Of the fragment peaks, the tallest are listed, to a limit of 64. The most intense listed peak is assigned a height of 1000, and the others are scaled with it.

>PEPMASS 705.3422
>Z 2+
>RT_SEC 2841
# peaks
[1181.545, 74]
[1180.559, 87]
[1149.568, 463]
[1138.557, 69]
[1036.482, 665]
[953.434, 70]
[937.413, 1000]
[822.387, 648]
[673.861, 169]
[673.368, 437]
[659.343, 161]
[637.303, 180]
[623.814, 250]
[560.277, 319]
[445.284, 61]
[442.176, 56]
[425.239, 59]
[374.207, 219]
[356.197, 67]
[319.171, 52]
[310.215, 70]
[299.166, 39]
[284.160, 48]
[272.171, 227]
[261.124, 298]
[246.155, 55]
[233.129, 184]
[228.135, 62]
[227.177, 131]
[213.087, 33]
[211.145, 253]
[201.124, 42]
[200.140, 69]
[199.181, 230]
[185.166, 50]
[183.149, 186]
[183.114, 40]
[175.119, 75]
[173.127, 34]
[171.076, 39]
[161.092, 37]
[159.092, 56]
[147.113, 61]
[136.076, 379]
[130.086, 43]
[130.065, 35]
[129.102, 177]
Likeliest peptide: YPLVDGQGNFGSR, probability 99%
PTMs: none
Calculated monoisotopic mass: 1408.6735 Da
Error: -2.6 ppm
Neutral mass: 1408.670 Da
Stretches of unproven order: G6-Q7, G8-F10, G11-S12
Peak annotations:
175.119 y1
319.171 y3
637.303 y6
822.387 y8
937.413 y9
1036.482 y10
1149.568 y11
623.814 y12++
261.124 b2
374.207 b3
356.197 b3-H2O
233.129 a2
183.149 int(PL-CO)
211.145 int(PL)
310.215 int(PLV)
425.239 int(PLVD)
136.076 imm. Y

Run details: Digestion of the proteins employed trypsin. The instrument in this experiment was Q Exactive; ions were fragmented by HCD.